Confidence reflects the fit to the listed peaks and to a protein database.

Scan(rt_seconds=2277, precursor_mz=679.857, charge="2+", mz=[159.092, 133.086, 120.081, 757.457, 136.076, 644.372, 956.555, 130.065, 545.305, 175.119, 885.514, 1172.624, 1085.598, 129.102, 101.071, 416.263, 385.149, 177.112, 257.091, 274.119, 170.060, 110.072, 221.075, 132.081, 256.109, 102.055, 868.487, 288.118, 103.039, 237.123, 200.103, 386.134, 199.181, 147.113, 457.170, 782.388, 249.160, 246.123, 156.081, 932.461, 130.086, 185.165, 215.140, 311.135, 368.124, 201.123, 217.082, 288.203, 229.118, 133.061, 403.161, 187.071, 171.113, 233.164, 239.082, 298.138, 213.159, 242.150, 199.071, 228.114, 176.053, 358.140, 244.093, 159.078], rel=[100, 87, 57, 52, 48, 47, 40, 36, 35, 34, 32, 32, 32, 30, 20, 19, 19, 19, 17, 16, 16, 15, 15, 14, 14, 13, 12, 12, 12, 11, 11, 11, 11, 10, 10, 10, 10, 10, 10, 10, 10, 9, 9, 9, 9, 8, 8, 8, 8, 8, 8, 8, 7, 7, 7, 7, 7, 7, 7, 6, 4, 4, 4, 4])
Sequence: WSEAQLVEQIR (prob. 99%)
Mods: none
Molecular formula: C60H95N17O19
Theoretical neutral mass: 1357.6990 Da
Intensity explained: 53%
Backbone bonds with an ion: 10 of 10
Measured neutral mass: 1357.699 Da
Peak annotations:
159.09	Imm-W
757.46	y6
644.37	y5
956.56	y8
545.31	y4
175.12	y1
885.51	y7
1172.62	y10
1085.60	y9
101.07	Imm-Q
416.26	y3
385.15	b3-H2O
274.12	b2
256.11	b2-H2O
102.06	Imm-E
868.49	y7-NH3
288.12	internal-SEA
200.10	internal-AQ
246.12	a2
185.17	internal-LV-CO
201.12	internal-VE-CO
217.08	internal-SE
288.20	y2
229.12	internal-VE
403.16	b3
213.16	internal-LV
242.15	internal-QL
199.07	internal-SE-H2O

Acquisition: Proteins were subjected to digestion with trypsin. Which instrument? Q Exactive.